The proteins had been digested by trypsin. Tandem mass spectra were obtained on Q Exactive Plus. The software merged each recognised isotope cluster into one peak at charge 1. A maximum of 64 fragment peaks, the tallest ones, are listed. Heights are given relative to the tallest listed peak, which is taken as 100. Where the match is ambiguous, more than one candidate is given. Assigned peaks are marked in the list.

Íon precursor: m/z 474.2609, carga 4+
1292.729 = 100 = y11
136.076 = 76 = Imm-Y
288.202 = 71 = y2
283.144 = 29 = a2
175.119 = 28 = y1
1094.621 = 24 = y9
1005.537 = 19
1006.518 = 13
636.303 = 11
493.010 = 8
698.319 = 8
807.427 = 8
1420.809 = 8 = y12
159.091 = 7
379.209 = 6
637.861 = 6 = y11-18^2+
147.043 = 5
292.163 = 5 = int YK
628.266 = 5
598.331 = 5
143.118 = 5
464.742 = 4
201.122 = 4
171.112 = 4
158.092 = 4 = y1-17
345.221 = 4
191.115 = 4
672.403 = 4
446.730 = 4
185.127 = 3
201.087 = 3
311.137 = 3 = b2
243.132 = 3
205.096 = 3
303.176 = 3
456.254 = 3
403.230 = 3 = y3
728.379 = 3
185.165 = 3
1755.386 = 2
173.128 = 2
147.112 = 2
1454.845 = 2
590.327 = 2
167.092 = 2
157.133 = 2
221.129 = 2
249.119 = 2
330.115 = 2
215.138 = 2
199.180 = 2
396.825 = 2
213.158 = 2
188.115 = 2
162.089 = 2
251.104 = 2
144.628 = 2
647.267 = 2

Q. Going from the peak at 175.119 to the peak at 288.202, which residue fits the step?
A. Subtraction gives 113.083, which matches the residue mass of leucine or isoleucine (L/I) (113.084).

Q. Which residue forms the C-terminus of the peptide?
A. The residue is arginine (R).

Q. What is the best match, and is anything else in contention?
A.
1. YFYKPTPLRPLDDIR: 99%

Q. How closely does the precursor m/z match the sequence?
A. By calculation the m/z is 474.2610, which means an error of -0.2 ppm.